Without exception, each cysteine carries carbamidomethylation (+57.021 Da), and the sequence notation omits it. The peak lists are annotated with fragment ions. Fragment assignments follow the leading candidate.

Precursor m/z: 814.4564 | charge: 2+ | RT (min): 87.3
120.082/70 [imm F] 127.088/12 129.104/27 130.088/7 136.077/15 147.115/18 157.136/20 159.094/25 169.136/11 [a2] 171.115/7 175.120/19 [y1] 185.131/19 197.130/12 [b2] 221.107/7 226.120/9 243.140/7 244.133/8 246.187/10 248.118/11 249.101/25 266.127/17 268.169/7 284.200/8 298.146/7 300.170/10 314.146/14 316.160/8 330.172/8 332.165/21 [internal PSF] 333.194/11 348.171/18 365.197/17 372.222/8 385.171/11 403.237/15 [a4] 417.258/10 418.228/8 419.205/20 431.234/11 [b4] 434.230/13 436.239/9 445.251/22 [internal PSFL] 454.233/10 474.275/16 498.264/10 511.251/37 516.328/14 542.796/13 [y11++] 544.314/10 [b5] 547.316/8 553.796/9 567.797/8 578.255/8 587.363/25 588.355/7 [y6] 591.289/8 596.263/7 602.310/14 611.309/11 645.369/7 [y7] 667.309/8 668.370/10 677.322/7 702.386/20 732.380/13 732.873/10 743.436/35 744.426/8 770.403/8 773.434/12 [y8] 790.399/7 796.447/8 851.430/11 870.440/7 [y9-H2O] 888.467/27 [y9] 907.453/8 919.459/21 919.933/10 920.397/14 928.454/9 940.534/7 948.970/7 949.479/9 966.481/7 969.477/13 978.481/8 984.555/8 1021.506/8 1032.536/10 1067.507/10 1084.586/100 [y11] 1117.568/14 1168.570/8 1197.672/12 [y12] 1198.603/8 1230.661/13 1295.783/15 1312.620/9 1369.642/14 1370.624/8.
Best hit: VPSFLPVDQGGSLVGR [99%]
Chemical formula: C73H118N20O22 | Monoisotopic mass: 1626.8730 Da | Explained intensity: 27% | Cleavages seen: 8 of 15 | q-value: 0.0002 | Peptide ends: one end was not made by the enzyme | Order not fixed by the main ion series: V1-P2, S3-F4, P6-V7, G11-G15

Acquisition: Organism(s): Homo sapiens. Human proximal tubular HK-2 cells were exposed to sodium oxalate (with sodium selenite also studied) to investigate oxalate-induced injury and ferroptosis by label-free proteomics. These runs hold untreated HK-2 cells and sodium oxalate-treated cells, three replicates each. Recorded for this sample: strain: HK-2; material: cells. The proteins underwent trypsin digestion. The measurements used Q Exactive as the mass spectrometer and HCD for fragmentation.